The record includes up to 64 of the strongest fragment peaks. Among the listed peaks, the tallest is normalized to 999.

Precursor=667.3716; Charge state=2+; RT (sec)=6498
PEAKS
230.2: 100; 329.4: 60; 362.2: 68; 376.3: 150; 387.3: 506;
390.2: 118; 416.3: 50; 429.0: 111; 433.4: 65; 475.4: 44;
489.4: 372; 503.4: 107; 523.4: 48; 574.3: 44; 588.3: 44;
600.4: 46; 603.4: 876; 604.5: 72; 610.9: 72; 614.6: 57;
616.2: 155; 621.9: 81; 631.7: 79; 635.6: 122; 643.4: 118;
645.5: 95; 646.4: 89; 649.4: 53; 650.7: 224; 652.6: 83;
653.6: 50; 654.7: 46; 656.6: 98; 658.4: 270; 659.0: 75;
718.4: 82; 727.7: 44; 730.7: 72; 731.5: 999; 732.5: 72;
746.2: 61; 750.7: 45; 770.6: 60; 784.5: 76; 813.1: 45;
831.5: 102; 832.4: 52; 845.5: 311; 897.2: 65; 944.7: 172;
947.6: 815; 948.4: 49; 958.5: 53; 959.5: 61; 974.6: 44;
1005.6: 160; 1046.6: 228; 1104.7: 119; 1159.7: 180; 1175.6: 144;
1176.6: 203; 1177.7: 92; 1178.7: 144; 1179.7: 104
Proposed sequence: [+229.1629]-C[+57.0215]LLDTDVLR [99%]
Formula: C54[13C]4H101N14[15N]O18S
Calculated mass: 1332.7274 Da
Precursor mass error: +0.9 ppm
Explained intensity: 52%
Backbone bonds with an ion: 7 of 8
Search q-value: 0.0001
Protein match: E3 ubiquitin-protein ligase MIB2 (MIB2, Q96AX9)
Position in protein: 265-273
Species: Homo sapiens
Neutral mass: 1332.729 Da
Residues the ladder does not order: T5-D6
Identified fragments: 362.2 [a1+], 387.3 [y3+], 390.2 [b1+], 416.3 [y7++], 475.4 [a2+], 503.4 [b2+], 588.3 [a3+], 603.4 [y5+], 604.5 [y5+ M+1], 658.4 [precursor-H2O++], 718.4 [y6+], 731.5 [b4+], 732.5 [b4+ M+1], 831.5 [y7+], 944.7 [y8+], 947.6 [b6+], 948.4 [b6+ M+1], 1046.6 [b7+], 1159.7 [b8+]

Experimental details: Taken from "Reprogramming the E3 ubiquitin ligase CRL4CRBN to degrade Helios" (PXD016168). The sample material stems from Homo sapiens. Recorded for this sample: run type: fraction series; strain: Jurkat; material: cells; health: T-cell acute lymphoblastic leukemia cell line; time: 4 hours; tmt channels: vehicle (DMSO) x3, ALV1 1 µM, ALV2 1 µM; fraction: 10. Proteolysis: trypsin. Acquisition details: instrument Orbitrap Fusion Lumos, fragmentation CID. Fragments were measured at unit resolution, so match them within 0.5 m/z.